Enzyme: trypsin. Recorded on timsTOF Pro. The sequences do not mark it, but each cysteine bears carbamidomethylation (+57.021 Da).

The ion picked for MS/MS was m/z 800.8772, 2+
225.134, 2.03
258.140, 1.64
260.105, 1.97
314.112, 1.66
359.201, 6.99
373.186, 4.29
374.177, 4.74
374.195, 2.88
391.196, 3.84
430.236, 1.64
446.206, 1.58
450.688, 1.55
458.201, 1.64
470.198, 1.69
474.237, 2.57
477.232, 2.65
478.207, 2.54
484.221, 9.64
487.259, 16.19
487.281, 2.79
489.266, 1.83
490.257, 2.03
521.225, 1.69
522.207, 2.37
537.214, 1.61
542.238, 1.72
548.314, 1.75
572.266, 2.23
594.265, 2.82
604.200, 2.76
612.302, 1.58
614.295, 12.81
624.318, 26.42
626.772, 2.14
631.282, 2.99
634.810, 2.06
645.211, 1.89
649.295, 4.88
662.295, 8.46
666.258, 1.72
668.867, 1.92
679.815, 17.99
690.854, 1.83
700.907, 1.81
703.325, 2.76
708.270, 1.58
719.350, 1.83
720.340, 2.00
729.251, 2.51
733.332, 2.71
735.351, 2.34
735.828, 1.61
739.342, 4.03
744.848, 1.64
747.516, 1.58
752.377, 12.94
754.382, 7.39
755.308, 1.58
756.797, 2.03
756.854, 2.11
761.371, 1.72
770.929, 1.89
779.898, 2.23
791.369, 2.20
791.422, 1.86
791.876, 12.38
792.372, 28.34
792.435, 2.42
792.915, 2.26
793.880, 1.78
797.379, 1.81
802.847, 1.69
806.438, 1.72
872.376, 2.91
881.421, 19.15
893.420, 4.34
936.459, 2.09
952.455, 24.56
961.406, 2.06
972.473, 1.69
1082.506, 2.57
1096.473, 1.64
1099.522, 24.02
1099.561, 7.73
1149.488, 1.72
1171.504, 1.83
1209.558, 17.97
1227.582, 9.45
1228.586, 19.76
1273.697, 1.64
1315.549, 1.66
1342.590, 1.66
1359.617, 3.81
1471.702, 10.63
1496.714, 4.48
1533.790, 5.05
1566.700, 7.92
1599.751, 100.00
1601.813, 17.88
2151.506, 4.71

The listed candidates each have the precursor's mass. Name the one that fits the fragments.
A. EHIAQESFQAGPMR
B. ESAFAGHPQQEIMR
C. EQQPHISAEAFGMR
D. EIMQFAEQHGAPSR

D (EIMQFAEQHGAPSR).

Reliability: very strong, 99%
Annotation: 260.105 is int MQ; 359.201 is y3; 373.186 is int IMQ; 374.177 is b3; 430.236 is y4; 478.207 is int MQFA; 484.221 is b4-H2O; 487.259 is y5; 614.295 is y11(2+); 624.318 is y6; 631.282 is b5-H2O; 649.295 is b5; 679.815 is y12(2+); 720.340 is b6; 735.351 is y7-NH3; 752.377 is y7; 791.876 is precursor-H2O(2+); 792.372 is precursor-NH3(2+); 881.421 is y8; 952.455 is y9; 1082.506 is y10-NH3; 1096.473 is b9-H2O; 1099.522 is y10; 1171.504 is b10; 1209.558 is y11-H2O; 1227.582 is y11; 1471.702 is y13